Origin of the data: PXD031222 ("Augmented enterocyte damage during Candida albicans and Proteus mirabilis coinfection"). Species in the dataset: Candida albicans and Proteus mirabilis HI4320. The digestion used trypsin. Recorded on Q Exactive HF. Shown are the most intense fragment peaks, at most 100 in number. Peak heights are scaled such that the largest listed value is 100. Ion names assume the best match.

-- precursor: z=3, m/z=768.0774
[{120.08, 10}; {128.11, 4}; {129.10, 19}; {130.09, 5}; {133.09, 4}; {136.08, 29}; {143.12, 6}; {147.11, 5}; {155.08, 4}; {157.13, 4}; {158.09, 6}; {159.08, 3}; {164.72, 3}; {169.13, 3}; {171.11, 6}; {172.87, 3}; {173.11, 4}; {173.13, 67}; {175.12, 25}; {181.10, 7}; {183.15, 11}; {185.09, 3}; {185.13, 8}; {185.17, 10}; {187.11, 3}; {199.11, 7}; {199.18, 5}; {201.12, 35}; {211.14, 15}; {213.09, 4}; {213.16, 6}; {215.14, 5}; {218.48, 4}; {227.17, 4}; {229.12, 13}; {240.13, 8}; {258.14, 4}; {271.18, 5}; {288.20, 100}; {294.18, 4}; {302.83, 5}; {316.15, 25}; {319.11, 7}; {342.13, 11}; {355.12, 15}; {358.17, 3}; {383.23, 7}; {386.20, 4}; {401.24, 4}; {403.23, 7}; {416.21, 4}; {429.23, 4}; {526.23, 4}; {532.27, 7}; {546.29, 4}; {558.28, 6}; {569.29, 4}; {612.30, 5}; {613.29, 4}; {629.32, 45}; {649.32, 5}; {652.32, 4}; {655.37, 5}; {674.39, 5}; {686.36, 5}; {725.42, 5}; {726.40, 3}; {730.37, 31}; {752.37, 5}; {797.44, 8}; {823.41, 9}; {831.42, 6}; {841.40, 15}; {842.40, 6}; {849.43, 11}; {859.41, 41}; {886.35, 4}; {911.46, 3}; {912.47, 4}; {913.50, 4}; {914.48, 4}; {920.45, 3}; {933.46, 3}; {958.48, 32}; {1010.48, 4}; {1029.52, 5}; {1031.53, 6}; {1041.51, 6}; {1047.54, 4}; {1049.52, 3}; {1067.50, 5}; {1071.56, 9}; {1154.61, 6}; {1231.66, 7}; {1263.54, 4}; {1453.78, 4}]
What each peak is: [(175.12, "y1"), (288.20, "y2"), (403.23, "y3"), (532.27, "y4"), (629.32, "y5"), (730.37, "y6"), (859.41, "y7"), (958.48, "y8"), (1071.56, "y9"), (1453.78, "y13"), (201.12, "b2"), (316.15, "b3"), (429.23, "b4"), (558.28, "b5"), (849.43, "b7"), (1047.54, "b9"), (1231.66, "b11"), (158.09, "y1-17"), (271.18, "y2-17"), (386.20, "y3-17"), (612.30, "y5-17"), (841.40, "y7-18"), (842.40, "y7-17"), (831.42, "b7-18"), (416.21, "b7-18^2+"), (1029.52, "b9-18"), (173.13, "a2"), (401.24, "a4"), (157.13, "internal LA-28"), (171.11, "internal PT-28"), (181.10, "internal PT-18"), (185.13, "internal LA"), (185.17, "internal LV-28"), (199.11, "internal PT"), (213.16, "internal LV"), (215.14, "internal TL"), (229.12, "internal ID"), (240.13, "internal EK-18"), (258.14, "internal EK"), (342.13, "internal PED"), (383.23, "internal PTLA"), (136.08, "imm(Y)")]
Matches:
- SIDIEKYPTLALVETPEDLR [almost certain, 99%]
Calculated mass: 2301.2104 Da | Backbone bonds with an ion: 15 of 19 | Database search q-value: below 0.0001 | From protein: 1-deoxy-D-xylulose-5-phosphate synthase (dxs, B4EU31) | Residues: 2-21